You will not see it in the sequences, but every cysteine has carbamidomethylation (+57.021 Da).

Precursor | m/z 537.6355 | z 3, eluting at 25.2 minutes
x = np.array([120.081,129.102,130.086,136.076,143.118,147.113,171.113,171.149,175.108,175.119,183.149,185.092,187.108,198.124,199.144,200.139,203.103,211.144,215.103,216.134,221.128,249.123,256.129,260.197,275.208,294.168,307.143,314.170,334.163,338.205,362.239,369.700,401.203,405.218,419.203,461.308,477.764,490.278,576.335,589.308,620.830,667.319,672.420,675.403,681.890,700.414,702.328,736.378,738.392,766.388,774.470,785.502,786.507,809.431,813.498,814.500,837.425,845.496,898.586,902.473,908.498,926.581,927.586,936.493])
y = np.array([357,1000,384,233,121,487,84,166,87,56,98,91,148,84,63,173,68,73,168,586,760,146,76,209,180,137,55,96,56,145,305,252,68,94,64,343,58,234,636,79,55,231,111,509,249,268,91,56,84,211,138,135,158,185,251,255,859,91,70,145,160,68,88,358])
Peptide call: TFFRDVAVVDVSKK (confident)
Modifications: none; Chemical formula: C74H119N19O21; Theoretical neutral mass: 1609.8828 Da; Explained intensity: 71%; Bond coverage: 10 of 13; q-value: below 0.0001; Protein match: Lipoprotein (VSAL_II0788, B6ES57); Species: Aliivibrio salmonicida; Precursor neutral mass: 1609.885 Da; Order not fixed by the main ion series: T1-F2, F3-D5
Labelled peaks: 147.113 y1 | 275.208 y2 | 362.239 y3 | 461.308 y4 | 576.335 y5 | 675.403 y6 | 338.205 y6(2+) | 774.470 y7 | 681.890 y12(2+) | 249.123 b2 | 667.319 b5 | 334.163 b5(2+) | 766.388 b6 | 837.425 b7 | 936.493 b8 | 129.102 y1-H2O | 130.086 y1-NH3 | 221.128 a2 | 738.392 a6 | 809.431 a7 | 908.498 a8 | 143.118 internal VA-CO | 171.113 internal VA | 171.149 internal VV-CO | 187.108 internal VS | 198.124 internal SK-H2O | 199.144 internal VV | 215.103 internal DV | 216.134 internal SK | 314.170 internal VVD | 401.203 internal VDVS | 419.203 internal FRD | 120.081 immonium F

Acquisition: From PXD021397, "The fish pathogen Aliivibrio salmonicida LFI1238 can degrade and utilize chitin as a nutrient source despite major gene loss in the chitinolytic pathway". The sample was obtained from Aliivibrio salmonicida LFI1238. Conditions of this sample: strain: LFI1238; medium: minimal medium with 1% beta-chitin as sole carbon source; time: mid-exponential phase. For digestion, trypsin was used. MS2 spectra: HCD, acquired on Q Exactive.